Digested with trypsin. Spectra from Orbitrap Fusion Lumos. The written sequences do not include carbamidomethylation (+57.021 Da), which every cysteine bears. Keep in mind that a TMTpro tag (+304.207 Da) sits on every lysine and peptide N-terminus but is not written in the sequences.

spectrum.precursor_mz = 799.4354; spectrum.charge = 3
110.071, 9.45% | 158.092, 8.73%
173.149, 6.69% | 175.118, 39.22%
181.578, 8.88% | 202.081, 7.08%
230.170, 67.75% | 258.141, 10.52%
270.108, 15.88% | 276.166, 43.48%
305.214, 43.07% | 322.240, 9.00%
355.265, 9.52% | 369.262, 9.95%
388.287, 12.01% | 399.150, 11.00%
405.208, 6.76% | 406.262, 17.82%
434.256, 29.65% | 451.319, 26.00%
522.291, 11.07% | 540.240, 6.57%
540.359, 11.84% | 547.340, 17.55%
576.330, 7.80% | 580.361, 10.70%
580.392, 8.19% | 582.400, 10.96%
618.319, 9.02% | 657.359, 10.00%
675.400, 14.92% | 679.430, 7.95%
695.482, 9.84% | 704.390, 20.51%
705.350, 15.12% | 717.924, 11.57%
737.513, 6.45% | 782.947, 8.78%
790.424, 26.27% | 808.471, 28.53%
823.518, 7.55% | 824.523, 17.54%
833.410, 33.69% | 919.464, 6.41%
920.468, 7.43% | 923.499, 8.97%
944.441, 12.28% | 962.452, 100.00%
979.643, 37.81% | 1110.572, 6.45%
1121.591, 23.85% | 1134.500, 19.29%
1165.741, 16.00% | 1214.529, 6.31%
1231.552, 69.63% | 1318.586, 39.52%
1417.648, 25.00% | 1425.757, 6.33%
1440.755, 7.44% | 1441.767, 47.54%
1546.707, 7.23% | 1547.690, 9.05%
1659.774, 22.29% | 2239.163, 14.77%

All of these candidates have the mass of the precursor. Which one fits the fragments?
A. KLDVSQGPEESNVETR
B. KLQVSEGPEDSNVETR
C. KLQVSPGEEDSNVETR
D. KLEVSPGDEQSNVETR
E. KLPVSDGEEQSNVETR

D

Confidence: 0.99
Explained peaks: 962.452 is y8 | 1231.552 is y11 | 276.166 is y2 | 305.214 is whole tag | 1318.586 is y12 | 175.118 is y1 | 979.643 is b3 | 833.410 is y7 | 1417.648 is y13 | 1659.774 is y15 | 1134.500 is y10 | 1165.741 is b5 | 270.108 is int. PGD | 705.350 is y6 | 944.441 is y8-H2O | 717.924 is b8++ | 399.150 is int. PGDE | 369.262 is b1++ | 618.319 is y5 | 158.092 is y1-NH3 | 1546.707 is y14 | 202.081 is int. SN | 405.208 is y3 | 737.513 is b1 | 1214.529 is y11-NH3